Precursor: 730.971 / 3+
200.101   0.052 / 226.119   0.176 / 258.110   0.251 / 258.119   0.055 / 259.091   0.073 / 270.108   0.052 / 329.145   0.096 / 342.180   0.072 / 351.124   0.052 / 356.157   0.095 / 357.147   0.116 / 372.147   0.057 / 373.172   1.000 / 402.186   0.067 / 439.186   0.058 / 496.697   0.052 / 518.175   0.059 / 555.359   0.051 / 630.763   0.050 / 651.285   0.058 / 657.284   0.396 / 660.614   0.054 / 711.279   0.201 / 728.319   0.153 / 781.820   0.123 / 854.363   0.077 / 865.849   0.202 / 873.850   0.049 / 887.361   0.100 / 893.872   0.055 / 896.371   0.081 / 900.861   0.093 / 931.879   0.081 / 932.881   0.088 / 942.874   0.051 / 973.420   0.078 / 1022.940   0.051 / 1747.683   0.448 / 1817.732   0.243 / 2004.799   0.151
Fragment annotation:
| m/z | ion |
|---|---|
| 200.101 | internal-AQ |
| 226.119 | internal-PQ |
| 258.110 | b3 |
| 259.091 | y2-17 |
| 329.145 | b4 |
| 342.180 | internal-AAAQ |
| 373.172 | y3 |
| 651.285 | b14(2+) |
| 657.284 | b7 |
| 728.319 | b8 |
| 854.363 | b10-18 |
| 887.361 | y17-18(2+) |
| 896.371 | y17(2+) |
| 900.861 | b19-18(2+) |
| 931.879 | y18(2+) |
| 1747.683 | b18 |
Likeliest peptide: DAAAAQEASGKDDASEDDAPQE, probability 90%
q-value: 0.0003; From protein: Parvulin-like PPIase (BruAb1_1919, Q57AV6); Protein positions: 310-331; Measured neutral mass: 2189.891 Da; Stretches of unproven order: D1-A3, Q6-E7, S9-A14, S15-D18, P20-E22

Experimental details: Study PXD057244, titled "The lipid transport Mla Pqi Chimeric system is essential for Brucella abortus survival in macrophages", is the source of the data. The specimen is from Brucella abortus. The sample: material: cell lysate; extract: Strep-tag affinity pull-down of MpcA (MagStrep XT beads). Cleaved with trypsin. Instrument: timsTOF Pro.